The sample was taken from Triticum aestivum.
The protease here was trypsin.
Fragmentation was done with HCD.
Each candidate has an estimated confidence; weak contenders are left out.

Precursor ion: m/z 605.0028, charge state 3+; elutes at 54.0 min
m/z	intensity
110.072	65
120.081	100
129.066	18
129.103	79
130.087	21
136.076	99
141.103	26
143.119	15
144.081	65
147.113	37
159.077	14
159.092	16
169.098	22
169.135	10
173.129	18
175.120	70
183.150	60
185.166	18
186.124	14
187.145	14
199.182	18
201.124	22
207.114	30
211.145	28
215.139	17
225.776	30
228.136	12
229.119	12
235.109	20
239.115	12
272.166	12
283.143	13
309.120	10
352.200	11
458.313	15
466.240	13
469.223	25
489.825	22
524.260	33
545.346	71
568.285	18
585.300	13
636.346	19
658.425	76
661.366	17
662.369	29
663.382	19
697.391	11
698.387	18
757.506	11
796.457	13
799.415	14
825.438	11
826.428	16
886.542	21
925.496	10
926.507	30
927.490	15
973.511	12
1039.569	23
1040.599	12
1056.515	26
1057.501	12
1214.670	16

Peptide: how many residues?
Residues: 16.

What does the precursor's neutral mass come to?
1811.987 Da, found by subtracting 1.00728 from the m/z and multiplying the difference by 3.

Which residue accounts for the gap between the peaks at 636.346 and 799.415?
Spacing 163.069 -> tyrosine (Y), residue mass 163.063.

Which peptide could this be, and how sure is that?
TIHNLGYQEVLSALVR
P(correct): 0.99
Could also be: -

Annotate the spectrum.
m/z 110.07: H immonium
m/z 136.08: Y immonium
m/z 175.12: y1
m/z 187.15: a2
m/z 215.14: b2
m/z 352.20: b3
m/z 458.31: y4
m/z 466.24: b4
m/z 545.35: y5
m/z 636.35: b6
m/z 658.43: y6
m/z 757.51: y7
m/z 799.42: b7
m/z 886.54: y8
m/z 1056.52: b9

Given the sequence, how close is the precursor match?
The calculated value is m/z 605.0037, and the resulting error is -1.5 ppm.

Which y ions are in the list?
y1, y4, y5, y6, y7 and y8.

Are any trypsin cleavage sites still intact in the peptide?
None were missed.